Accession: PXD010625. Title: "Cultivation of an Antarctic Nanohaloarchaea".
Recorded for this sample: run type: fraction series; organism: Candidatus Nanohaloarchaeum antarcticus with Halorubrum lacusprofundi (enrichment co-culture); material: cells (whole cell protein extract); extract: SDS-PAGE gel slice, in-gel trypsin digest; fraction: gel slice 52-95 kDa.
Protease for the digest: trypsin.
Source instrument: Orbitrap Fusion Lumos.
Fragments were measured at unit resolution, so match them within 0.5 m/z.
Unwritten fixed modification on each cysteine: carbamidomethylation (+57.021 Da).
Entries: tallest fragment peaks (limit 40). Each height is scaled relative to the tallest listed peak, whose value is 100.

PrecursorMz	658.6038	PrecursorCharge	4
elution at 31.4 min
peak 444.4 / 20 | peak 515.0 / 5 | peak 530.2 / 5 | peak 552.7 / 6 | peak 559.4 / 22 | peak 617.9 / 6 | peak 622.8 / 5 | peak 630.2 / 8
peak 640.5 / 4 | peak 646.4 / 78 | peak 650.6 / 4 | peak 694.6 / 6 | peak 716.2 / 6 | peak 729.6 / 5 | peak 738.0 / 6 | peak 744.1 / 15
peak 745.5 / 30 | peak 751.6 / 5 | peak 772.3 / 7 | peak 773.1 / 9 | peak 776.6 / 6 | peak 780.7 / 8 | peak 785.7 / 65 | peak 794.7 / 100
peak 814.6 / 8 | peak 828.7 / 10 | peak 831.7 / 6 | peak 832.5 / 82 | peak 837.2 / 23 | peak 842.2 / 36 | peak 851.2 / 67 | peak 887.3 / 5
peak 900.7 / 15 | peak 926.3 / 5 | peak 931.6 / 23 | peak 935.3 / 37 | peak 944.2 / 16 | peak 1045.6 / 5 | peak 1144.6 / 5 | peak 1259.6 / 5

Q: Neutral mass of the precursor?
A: 2630.386 Da. Working: subtract the proton mass 1.00728 from the m/z, then multiply by 4.

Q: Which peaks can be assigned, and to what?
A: {"444.4": "y4", "559.4": "y5 +D", "646.4": "y6 +S", "745.5": "y7 +V", "832.5": "y8 +S", "931.6": "y9 +V", "837.2": "y16^2", "1259.6": "y24^2", "744.1": "b14^2", "794.7": "b15^2 +T", "851.2": "b16^2 +I", "900.7": "b17^2 +V", "944.2": "b18^2 +S", "785.7": "b15-H2O^2", "842.2": "b16-H2O^2", "935.3": "b18-H2O^2"}

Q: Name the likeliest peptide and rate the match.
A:
#1 ISKLDVSSEARNEGTIVSVSDGIVR, probability 0.99